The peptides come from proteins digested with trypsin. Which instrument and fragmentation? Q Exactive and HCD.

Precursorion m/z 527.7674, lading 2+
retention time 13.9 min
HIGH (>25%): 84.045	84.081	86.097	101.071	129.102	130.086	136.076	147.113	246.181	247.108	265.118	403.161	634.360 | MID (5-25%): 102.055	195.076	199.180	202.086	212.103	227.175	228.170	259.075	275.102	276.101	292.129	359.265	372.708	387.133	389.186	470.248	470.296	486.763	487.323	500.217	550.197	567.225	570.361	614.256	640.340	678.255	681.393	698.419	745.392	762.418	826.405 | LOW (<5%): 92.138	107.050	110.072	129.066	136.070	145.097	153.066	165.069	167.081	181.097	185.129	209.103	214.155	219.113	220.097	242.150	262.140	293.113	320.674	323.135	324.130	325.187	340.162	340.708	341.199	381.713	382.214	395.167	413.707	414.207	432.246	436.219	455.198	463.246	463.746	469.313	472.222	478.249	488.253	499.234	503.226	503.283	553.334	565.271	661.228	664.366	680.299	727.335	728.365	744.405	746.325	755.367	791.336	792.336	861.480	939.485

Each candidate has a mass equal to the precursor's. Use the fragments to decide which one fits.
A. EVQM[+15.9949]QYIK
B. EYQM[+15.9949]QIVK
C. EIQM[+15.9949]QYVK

The answer is B, EYQM[+15.9949]QIVK. Matched ions (b and y): 4 for A, 9 for B and 3 for C.

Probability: 99%
Fragment assignments:
y(1): 147.113
y(2): 246.181
y(3): 359.265
y(4): 487.323
y(5): 634.360
y(6): 762.418
y(6) 2+: 381.713
y(7) 2+: 463.246
b(2): 293.113
y(1)-H2O: 129.102
y(1)-NH3: 130.086
y(2)-H2O: 228.170
y(4)-H2O: 469.313
y(4)-NH3: 470.296
y(5)-CH4SO: 570.361
y(6)-CH4SO: 698.419
y(6)-NH3: 745.392
y(7)-CH4SO: 861.480
b(2)-H2O: 275.102
b(3)-H2O: 403.161
b(4)-H2O: 550.197
b(5)-H2O: 678.255
b(6)-H2O: 791.336
a(1): 102.055
a(2): 265.118
int. QI-CO: 214.155
int. QI: 242.150
int. QM[+15.9949]: 276.101
int. YQ: 292.129
int. M[+15.9949]QI: 389.186
int. M[+15.9949]QIV: 488.253
int. YQM[+15.9949]Q: 567.225
E-H2O immonium: 84.045
K-NH3 immonium: 84.081
L/I immonium: 86.097
Q immonium: 101.071
Y immonium: 136.076
Likely co-fragmented peptide: ILADHAGLDK (2+), giving b(2) 227.175, y(2) 262.140, y(4) 432.246, y(5) 503.283, y(6) 640.340, y(7) 755.367, y(8) 826.405, y(9) 939.485